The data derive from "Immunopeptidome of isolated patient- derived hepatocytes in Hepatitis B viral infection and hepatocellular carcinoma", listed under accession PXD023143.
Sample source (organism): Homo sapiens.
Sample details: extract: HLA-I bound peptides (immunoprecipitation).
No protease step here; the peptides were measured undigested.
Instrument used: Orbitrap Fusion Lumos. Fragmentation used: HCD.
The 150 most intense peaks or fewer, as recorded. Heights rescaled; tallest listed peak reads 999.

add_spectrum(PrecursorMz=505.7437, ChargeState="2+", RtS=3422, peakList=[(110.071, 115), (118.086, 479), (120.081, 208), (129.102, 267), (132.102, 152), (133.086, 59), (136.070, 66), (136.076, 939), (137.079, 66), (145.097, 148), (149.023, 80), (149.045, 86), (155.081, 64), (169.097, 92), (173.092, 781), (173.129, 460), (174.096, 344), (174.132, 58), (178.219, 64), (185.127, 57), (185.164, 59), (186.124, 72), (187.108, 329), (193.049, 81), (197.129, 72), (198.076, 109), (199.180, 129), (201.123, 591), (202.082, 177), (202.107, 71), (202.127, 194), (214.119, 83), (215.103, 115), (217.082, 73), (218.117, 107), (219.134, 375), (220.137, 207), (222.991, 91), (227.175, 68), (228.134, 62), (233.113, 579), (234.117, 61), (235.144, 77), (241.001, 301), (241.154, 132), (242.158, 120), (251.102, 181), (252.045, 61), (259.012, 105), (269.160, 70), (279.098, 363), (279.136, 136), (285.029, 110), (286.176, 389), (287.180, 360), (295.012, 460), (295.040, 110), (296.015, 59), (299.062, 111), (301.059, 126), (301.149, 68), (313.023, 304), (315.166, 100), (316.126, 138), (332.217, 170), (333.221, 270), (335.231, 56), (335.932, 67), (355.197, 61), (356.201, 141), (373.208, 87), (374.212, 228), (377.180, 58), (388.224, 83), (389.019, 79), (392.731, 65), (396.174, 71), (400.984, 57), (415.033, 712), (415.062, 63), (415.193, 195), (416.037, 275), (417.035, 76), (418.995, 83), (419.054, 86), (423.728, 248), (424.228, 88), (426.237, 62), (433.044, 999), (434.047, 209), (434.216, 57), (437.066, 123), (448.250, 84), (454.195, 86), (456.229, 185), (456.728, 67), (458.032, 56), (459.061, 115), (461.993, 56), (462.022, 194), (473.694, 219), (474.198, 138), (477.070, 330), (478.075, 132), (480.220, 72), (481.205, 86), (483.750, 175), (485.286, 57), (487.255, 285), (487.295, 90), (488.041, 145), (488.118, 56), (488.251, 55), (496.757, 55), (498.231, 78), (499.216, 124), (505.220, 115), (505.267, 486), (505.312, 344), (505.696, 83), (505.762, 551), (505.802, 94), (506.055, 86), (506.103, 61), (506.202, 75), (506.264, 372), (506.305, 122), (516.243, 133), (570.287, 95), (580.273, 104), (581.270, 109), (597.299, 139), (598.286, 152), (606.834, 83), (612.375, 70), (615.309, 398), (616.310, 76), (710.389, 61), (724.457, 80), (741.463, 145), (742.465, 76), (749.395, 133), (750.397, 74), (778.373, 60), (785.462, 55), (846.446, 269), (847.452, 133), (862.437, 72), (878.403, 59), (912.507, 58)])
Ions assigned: y1 at 118.086 | y2 at 233.113 | y3 at 396.174 | b2 at 201.123 | b3 at 315.166 | b5 at 516.243 | b6 at 615.309 | b7 at 778.373 | y2-H2O at 215.103 | b5-H2O at 498.231 | b5-NH3 at 499.216 | b6-H2O at 597.299 | b6-NH3 at 598.286 | a2 at 173.129 | internal SNV at 301.149 | internal NSN at 316.126 | internal NVY at 377.180 | internal NSNV at 415.193 | imm. Y at 136.076 | imm. Y iso1 at 137.079 | a2 iso1 at 174.132 | b2 iso1 at 202.127 | y2 iso1 at 234.117 | b6 iso1 at 616.310
Match: SLNSNVYDV
Probability correct: 99%
Modifications: none
Calculated monoisotopic mass: 1009.4716 Da
Explained intensity: 21%
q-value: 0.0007
Protein's organism: Homo sapiens
Precursor neutral mass: 1009.473 Da
Residues the ladder does not order: S1-L2, S4-N5